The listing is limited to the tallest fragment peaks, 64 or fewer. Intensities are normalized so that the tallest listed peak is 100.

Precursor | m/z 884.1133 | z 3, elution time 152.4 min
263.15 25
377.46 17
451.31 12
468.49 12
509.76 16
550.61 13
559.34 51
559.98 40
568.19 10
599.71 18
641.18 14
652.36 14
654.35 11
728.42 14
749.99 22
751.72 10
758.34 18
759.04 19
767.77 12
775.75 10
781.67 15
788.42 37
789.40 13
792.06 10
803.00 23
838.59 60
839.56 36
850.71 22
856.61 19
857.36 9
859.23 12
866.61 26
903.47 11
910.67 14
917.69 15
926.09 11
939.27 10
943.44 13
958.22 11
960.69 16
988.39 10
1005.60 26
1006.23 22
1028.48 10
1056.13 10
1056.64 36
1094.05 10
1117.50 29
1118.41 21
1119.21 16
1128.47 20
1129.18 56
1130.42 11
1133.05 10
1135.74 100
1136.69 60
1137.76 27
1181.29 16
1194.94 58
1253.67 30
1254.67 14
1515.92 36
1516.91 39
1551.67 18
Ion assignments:
| m/z | ion |
|---|---|
| 263.15 | y2 |
| 377.46 | y3 |
| 641.18 | y5 |
| 788.42 | y6 |
| 1117.50 | y9 |
| 1515.92 | y13 |
| 652.36 | b3 |
| 838.59 | b5 |
| 1135.74 | b8 |
| 767.77 | b12^2 |
| 803.00 | b13^2 |
| 1005.60 | b16^2 |
| 1056.13 | b17^2 |
| 1194.94 | b19^2 |
| 1028.48 | y8-H2O |
| 468.49 | b1 or b6^2 |
| 917.69 | y7 or b6-H2O |
| 789.40 | y6 M+1 |
| 839.56 | b5 M+1 |
| 1118.41 | y9 M+1 |
| 1136.69 | b8 M+1 |
| 1516.91 | y13 M+1 |
Call: (tmtpro)-YAIGEPTVPSTLAEEFTYNPF - very high
PTMs: a TMTpro tag on the N-terminus | Formula: C118[13C]7H181N23[15N]2O38 | Theoretical neutral mass: 2649.3175 Da | Precursor mass error: +0.2 ppm | Bond coverage: 10 of 20 | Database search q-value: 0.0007 | Protein match: Hydroxyacylglutathione hydrolase, mitochondrial (Hagh, Q99KB8)

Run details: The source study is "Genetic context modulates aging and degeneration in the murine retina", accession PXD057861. Organism of origin: Mus musculus. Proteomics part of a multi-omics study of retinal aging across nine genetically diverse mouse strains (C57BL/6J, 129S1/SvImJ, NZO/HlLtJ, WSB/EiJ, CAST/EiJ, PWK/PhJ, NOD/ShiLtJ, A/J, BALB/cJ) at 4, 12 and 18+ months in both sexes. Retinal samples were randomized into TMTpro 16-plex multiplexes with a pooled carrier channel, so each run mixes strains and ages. Recorded for this sample: material: retina; mixed conditions: nine mouse strains at 4, 12 and 18 months, both sexes, plus pooled carrier channel. Cleaved with trypsin. The peptide ions were fragmented by CID; the mass spectrometer was Orbitrap Eclipse. Fragment masses are of low resolution, good to about 0.5 m/z.